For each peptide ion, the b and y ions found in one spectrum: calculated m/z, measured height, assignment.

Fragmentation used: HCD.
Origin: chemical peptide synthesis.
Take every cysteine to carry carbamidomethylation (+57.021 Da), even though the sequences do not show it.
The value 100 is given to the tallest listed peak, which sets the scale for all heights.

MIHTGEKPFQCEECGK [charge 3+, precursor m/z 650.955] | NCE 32
147.113 48 y1+
204.134 35 y2+
364.165 51 y3+
382.191 46 b3+
483.238 6 b4+
493.208 21 y4+
577.734 22 y9++
622.250 14 y5+
669.302 14 b6+
734.813 35 y12++
782.281 43 y6+
785.337 100 y13++
797.397 10 b7+
853.867 54 y14++
910.339 19 y7+
1057.408 11 y8+
1154.460 67 y9+
1468.620 7 y12+

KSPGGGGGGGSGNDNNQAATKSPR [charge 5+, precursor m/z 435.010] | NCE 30
157.097 3 b3++
175.119 20 y1+
214.119 4 b5++
216.134 14 b2+
242.629 14 b6++
244.153 8 y4++
271.140 16 b7++
272.172 45 y2+
294.677 29 y5++
299.651 9 b8++
328.162 8 b9++
330.195 53 y6++
359.204 100 y3+
365.714 35 y7++
370.208 7 b4+
427.230 29 b5+
428.699 6 b12++
429.743 14 y8++
484.251 33 b6+
486.765 54 y9++
487.299 27 y4+
541.273 19 b7+
543.234 8 b14++
543.786 22 y10++
588.346 39 y5+
598.294 15 b8+
601.300 27 y11++
655.316 9 b9+
658.321 7 y12++
659.383 42 y6+
686.832 8 y13++
712.337 9 b10+
730.421 31 y7+
856.391 6 b12+
858.479 5 y8+

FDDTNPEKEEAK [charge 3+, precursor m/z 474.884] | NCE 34
147.113 21 y1+
218.150 38 y2+
263.103 15 b2+
347.193 7 y3+
378.130 5 b3+
415.716 35 y7++
472.738 11 y8++
476.235 19 y4+
479.177 2 b4+
523.262 11 y9++
580.775 20 y10++
593.220 1 b5+
604.330 22 y5+
638.289 31 y11++
733.373 12 y6+
830.425 100 y7+
944.468 12 y8+
1045.516 2 y9+
1076.453 1 b9+

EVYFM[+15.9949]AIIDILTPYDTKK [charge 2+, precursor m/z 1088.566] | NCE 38
147.113 4 y1+
229.118 39 b2+
275.208 9 y2+
376.255 26 y3+
392.182 21 b3+
491.282 18 y4+
539.250 7 b4+
654.346 5 y5+
686.285 2 b5+
751.398 100 y6+
757.323 8 b6+
852.446 26 y7+
870.407 4 b7+
965.530 15 y8+
1078.614 14 y9+
1193.641 14 y10+
1306.725 15 y11+
1419.809 5 y12+
1490.846 4 y13+

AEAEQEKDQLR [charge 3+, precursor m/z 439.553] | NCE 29
175.119 7 y1+
201.087 31 b2+
272.124 2 b3+
288.203 3 y2+
330.195 2 y5++
394.717 2 y6++
401.167 1 b4+
416.262 12 y3+
458.746 10 y7++
523.267 14 y8++
531.289 16 y4+
558.786 100 y9++
623.307 23 y10++
659.383 15 y5+
788.426 15 y6+
916.485 7 y7+
1045.527 1 y8+

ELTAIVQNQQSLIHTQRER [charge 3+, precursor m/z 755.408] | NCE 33
175.119 5 y1+
243.134 5 b2+
344.182 2 b3+
345.188 1 y5++
413.718 1 y6++
415.219 3 b4+
528.303 2 b5+
570.318 1 y9++
634.347 1 y10++
698.376 3 y11++
755.398 100 y12++
819.427 19 y13++
868.961 40 y14++
869.473 32 b8+
925.503 18 y15++
961.022 10 y16++
1011.546 18 y17++

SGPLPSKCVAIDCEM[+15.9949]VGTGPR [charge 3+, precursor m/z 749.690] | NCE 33
175.119 24 y1+
242.114 22 b3+
272.172 100 y2+
329.193 28 y3+
355.198 18 b4+
430.241 15 y4+
487.262 96 y5+
586.331 44 y6+
733.366 31 y7+
862.409 25 y8+
997.514 24 b10+
1003.479 38 y18++
1022.439 15 y9+
1110.598 15 b11+
1137.466 33 y10+
1250.550 12 y11+